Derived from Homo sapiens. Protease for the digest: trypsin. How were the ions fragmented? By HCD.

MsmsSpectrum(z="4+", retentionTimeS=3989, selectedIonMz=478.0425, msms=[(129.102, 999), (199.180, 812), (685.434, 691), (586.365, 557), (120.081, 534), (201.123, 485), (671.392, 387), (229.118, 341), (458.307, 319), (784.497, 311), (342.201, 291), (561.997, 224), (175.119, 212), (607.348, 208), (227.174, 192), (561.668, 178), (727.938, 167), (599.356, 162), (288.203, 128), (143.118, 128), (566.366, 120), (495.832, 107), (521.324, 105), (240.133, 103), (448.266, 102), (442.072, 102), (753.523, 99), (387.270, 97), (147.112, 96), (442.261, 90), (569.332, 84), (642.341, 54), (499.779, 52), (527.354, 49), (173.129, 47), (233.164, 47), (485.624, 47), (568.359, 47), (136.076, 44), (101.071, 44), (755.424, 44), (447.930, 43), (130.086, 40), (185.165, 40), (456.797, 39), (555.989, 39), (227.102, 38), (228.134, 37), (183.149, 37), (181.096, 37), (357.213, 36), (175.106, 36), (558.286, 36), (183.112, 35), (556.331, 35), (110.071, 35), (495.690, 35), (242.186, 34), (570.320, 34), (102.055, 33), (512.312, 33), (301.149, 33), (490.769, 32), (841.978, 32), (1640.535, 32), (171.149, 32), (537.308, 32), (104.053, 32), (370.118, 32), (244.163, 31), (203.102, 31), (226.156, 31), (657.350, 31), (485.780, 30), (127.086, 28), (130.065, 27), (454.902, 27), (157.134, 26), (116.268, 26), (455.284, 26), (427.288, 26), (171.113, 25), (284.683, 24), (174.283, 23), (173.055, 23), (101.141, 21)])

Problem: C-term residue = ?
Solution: Arginine, symbol R.

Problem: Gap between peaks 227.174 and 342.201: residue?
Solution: Measured gap 115.027 versus residue mass 115.027: a match to aspartate (D).

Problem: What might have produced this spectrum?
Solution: LLDLLKGDEKVVQAVIR
Confidence: 0.99

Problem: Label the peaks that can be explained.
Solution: 101.071 [immonium Q]; 102.055 [immonium E]; 143.118 [int AV-CO]; 171.113 [int AV]; 173.055 [int GD]; 175.119 [y(1)]; 199.180 [a(2)]; 201.123 [int LD-CO]; 227.174 [b(2)]; 228.134 [int VQ]; 229.118 [int LD]; 242.186 [int LK]; 288.203 [y(2)]; 301.149 [int KGD]; 342.201 [b(3)]; 357.213 [int EKV]; 387.270 [y(3)]; 427.288 [a(4)]; 447.930 [y(12) 3+]; 455.284 [b(4)]; 456.797 [y(8) 2+]; 458.307 [y(4)]; 485.624 [y(13) 3+]; 490.769 [b(9)-NH3 2+]; 512.312 [y(9)-H2O 2+]; 521.324 [y(9) 2+]; 561.668 [y(15) 3+]; 568.359 [b(5)]; 569.332 [y(5)-NH3]; 570.320 [y(10)-NH3 2+]; 586.365 [y(5)]; 599.356 [y(16) 3+]; 607.348 [y(11) 2+]; 671.392 [y(12) 2+]; 685.434 [y(6)]; 727.938 [y(13) 2+]; 784.497 [y(7)]; 841.978 [y(15) 2+]